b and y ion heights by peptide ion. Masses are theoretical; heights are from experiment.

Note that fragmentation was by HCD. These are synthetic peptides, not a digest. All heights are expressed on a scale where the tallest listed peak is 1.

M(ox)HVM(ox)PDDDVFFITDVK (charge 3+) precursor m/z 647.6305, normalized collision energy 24
147.11|0.06[y1] 246.18|0.14[y2] 361.21|0.08[y3] 361.71|0.09[y6²⁺] 372.15|0.02[b6²⁺] 384.17|0.02[b3]
429.66|0.02[b7²⁺] 435.24|0.26[y7²⁺] 462.26|0.28[y4] 487.17|0.18[b8²⁺] 531.21|0.28[b4] 536.71|0.16[b9²⁺]
575.34|0.57[y5] 610.24|0.14[b10²⁺] 683.78|0.06[b11²⁺] 705.84|0.04[y12²⁺] 722.41|0.88[y6] 740.32|0.02[b12²⁺]
743.29|0.01[b6] 790.84|0.02[b13²⁺] 858.31|0.06[b7] 869.48|1.00[y7] 968.55|0.04[y8] 973.34|0.89[b8]
1072.41|0.76[b9] 1083.57|0.02[y9] 1198.60|0.01[y10] 1219.48|0.16[b10]

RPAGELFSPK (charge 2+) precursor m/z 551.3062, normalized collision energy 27
147.11|0.06[y1] 244.17|1.00[y2] 254.16|0.03[b2] 331.20|0.25[y3] 386.21|0.03[b7²⁺] 429.73|0.07[b8²⁺]
473.26|0.02[y9²⁺] 478.25|0.06[b9²⁺] 511.26|0.09[b5] 591.35|0.07[y5] 624.35|0.10[b6] 771.41|0.22[b7]
848.45|0.02[y8] 858.45|0.76[b8] 945.50|0.19[y9]

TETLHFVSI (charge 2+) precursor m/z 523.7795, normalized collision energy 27
110.07|0.05[Imm-H] 132.10|0.39[y1] 219.13|1.00[y2] 231.10|0.53[b2] 291.65|0.03[b5²⁺] 332.15|0.05[b3]
365.18|0.13[b6²⁺] 414.72|0.03[b7²⁺] 458.23|0.07[b8²⁺] 582.29|0.20[b5] 602.33|0.10[y5] 715.41|0.05[y6]
729.36|0.46[b6] 816.46|0.44[y7] 828.43|0.51[b7] 915.46|0.27[b8] 945.50|0.04[y8]

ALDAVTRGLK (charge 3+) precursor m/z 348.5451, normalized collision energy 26
147.11|0.14[y1] 185.13|0.15[b2] 260.20|0.02[y2] 300.16|0.06[b3] 317.22|0.02[y3] 337.22|0.19[y6²⁺]
372.74|0.37[y7²⁺] 430.25|1.00[y8²⁺] 473.32|0.02[y4] 486.80|0.22[y9²⁺] 574.37|0.54[y5] 673.44|0.41[y6]
744.47|0.13[y7] 859.50|0.11[y8]

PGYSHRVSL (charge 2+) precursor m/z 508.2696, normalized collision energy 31
110.07|0.08[Imm-H] 132.10|0.14[y1] 155.08|0.49[b2] 219.13|0.10[y2] 306.18|0.07[y5²⁺] 318.14|0.14[b3]
349.67|0.19[b6²⁺] 399.21|0.15[b7²⁺] 431.23|0.17[y7²⁺] 442.72|0.17[b8²⁺] 459.74|0.32[y8²⁺] 474.30|0.13[y4]
611.36|0.33[y5] 698.39|0.66[y6] 861.46|0.45[y7] 918.48|1.00[y8]

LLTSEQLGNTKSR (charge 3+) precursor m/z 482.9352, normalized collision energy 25
227.18|0.12[b2] 262.15|0.01[y2] 328.22|0.01[b3] 452.25|0.03[y8²⁺] 516.78|0.06[y9²⁺] 560.29|0.17[y10²⁺]
605.34|0.01[y5] 610.82|1.00[y11²⁺] 662.36|0.08[y6] 667.36|0.15[y12²⁺] 672.36|0.01[b6] 775.44|0.04[y7]
903.50|0.02[y8]

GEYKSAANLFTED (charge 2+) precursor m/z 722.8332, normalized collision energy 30
134.04|0.25[y1] 187.07|0.17[b2] 263.09|0.34[y2] 364.14|0.68[y3] 467.74|0.20[b9²⁺] 511.20|0.22[y4]
591.79|0.34[b11²⁺] 694.32|0.20[y12²⁺] 707.34|0.15[b7] 821.38|0.54[b8] 934.46|1.00[b9] 1081.53|0.53[b10]
1182.58|0.17[b11]

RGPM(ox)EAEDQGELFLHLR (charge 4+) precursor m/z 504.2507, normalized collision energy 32
156.09|0.09[b3²⁺] 175.12|0.41[y1] 214.13|0.33[b2] 229.61|0.28[b4²⁺] 269.68|0.04[y4²⁺] 288.20|0.24[y2]
294.13|0.35[b5²⁺] 311.18|0.07[b3] 329.65|0.09[b6²⁺] 343.21|0.15[y5²⁺] 394.17|0.04[b7²⁺] 399.75|0.07[y6²⁺]
425.26|0.48[y3] 458.22|0.46[b4] 492.78|0.30[y8²⁺] 538.35|0.50[y4] 556.81|0.09[y9²⁺] 587.26|1.00[b5]
614.33|0.28[y10²⁺] 658.30|0.28[b6] 678.85|0.22[y11²⁺] 685.41|0.54[y5] 714.37|0.11[y12²⁺] 778.89|0.02[y13²⁺]
787.34|0.11[b7] 798.50|0.39[y6] 902.37|0.04[b8] 927.54|0.11[y7] 984.56|0.30[y8]

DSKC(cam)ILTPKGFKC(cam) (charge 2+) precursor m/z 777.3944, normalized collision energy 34
179.05|0.28[y1] 203.07|0.04[b2] 307.14|0.35[y2] 331.16|0.17[b3] 454.21|0.08[y3] 491.19|0.52[b4]
511.23|0.25[y4] 532.30|0.01[y9²⁺] 604.28|0.21[b5] 612.32|0.04[y10²⁺] 639.33|0.13[y5] 676.36|0.08[y11²⁺]
688.37|0.06[b12²⁺] 717.36|0.07[b6] 719.88|0.07[y12²⁺] 736.38|1.00[y6] 818.41|0.07[b7] 837.43|0.39[y7]
950.51|0.32[y8] 1063.60|0.21[y9] 1100.58|0.01[b10] 1223.63|0.25[y10] 1247.65|0.04[b11] 1375.74|0.02[b12]

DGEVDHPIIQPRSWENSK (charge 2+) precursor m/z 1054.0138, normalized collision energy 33
147.11|0.02[y1] 173.06|0.06[b2] 234.14|0.04[y2] 302.10|0.22[b3] 348.19|0.06[y3] 401.17|0.04[b4]
477.23|0.02[y4] 516.19|0.06[b5] 653.25|0.48[b6] 663.31|0.02[y5] 679.35|0.04[b12²⁺] 727.89|0.19[y12²⁺]
750.31|0.07[b7] 796.42|0.24[y13²⁺] 853.93|0.06[y14²⁺] 863.39|0.13[b8] 880.42|0.04[b15²⁺] 937.45|0.02[b16²⁺]
976.47|0.11[b9] 980.96|0.06[b17²⁺] 996.50|0.13[y17²⁺] 1003.50|0.30[y8] 1104.53|0.09[b10] 1131.55|0.19[y9]
1244.64|0.17[y10] 1357.72|0.09[y11] 1454.78|1.00[y12] 1591.83|0.06[y13] 1706.86|0.04[y14]

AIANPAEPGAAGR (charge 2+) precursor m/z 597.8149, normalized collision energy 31
185.13|0.30[b2] 232.14|0.02[y2] 256.17|0.15[b3] 264.65|0.02[y6²⁺] 303.18|0.03[y3] 370.21|0.13[b4]
413.21|0.57[y9²⁺] 431.24|0.02[y5] 470.24|0.11[y10²⁺] 528.29|0.76[y6] 538.30|0.02[b6] 657.33|0.15[y7]
667.34|0.03[b7] 728.37|0.15[y8] 825.42|1.00[y9] 939.46|0.12[y10] 1010.50|0.16[y11]

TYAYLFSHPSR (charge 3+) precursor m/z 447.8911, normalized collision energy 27
175.12|0.05[y1] 248.63|0.07[y4²⁺] 262.15|0.03[y2] 265.12|0.46[b2] 292.15|0.09[y5²⁺] 336.16|0.11[b3]
359.20|0.60[y3] 365.69|0.34[y6²⁺] 422.23|0.55[y7²⁺] 496.26|0.30[y4] 503.76|0.47[y8²⁺] 539.28|1.00[y9²⁺]
583.29|0.65[y5] 620.81|0.12[y10²⁺] 730.36|0.89[y6] 843.45|0.42[y7] 1006.51|0.04[y8]

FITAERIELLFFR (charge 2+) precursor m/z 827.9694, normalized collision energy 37
175.12|1.00[y1] 261.16|0.51[b2] 322.19|0.14[y2] 362.21|0.22[b3] 469.26|0.23[y3] 537.30|0.05[b9²⁺]
547.33|0.40[y8²⁺] 582.34|0.16[y4] 611.85|0.03[y9²⁺] 647.37|0.11[y10²⁺] 695.42|0.41[y5] 697.89|0.12[y11²⁺]
718.39|0.18[b6] 824.47|0.38[y6] 937.55|0.53[y7] 960.51|0.56[b8] 1073.60|0.44[b9] 1186.68|0.53[b10]
1333.75|0.33[b11] 1480.82|0.04[b12]